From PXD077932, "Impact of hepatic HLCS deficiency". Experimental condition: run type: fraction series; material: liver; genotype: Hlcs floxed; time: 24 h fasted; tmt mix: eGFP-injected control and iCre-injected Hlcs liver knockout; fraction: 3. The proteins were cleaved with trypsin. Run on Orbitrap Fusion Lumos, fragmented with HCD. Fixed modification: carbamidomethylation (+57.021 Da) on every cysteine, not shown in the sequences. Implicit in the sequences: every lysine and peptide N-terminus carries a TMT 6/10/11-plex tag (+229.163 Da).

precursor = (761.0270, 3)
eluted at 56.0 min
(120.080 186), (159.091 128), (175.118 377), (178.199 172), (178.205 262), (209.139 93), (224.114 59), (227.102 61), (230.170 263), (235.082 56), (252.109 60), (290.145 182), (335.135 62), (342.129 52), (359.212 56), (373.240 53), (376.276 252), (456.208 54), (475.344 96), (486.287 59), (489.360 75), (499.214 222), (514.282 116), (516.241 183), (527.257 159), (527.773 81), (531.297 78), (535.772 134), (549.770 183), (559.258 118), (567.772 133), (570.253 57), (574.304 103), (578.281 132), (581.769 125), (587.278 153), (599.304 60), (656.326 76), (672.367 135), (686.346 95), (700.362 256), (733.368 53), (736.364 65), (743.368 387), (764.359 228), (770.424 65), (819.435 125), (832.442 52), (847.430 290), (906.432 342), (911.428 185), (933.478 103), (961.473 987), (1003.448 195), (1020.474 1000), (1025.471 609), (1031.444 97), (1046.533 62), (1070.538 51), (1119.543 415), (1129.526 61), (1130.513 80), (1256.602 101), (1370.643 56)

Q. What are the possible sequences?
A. {"M[Oxidation]NSWFNHVNYGVAPEDR": 0.99}

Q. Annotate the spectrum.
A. 175.118 = y1; 290.145 = y2; 516.241 = y4; 587.278 = y5; 686.346 = y6; 743.368 = y7; 906.432 = y8; 1020.474 = y9; 1119.543 = y10; 1256.602 = y11; 1370.643 = y12; 578.281 = b3; 764.359 = b4; 911.428 = b5; 1025.471 = b6; 581.769 = b7++; 499.214 = y4-NH3; 570.253 = y5-NH3; 1003.448 = y9-NH3; 514.282 = b3-CH4SO; 700.362 = b4-CH4SO; 847.430 = b5-CH4SO; 961.473 = b6-CH4SO; 736.364 = a4; 224.114 = NH-CO internal; 227.102 = PE internal; 252.109 = NH internal; 335.135 = NYG internal; 342.129 = PED internal; 120.080 = Imm-F; 159.091 = Imm-W; 230.170 = cleaved tag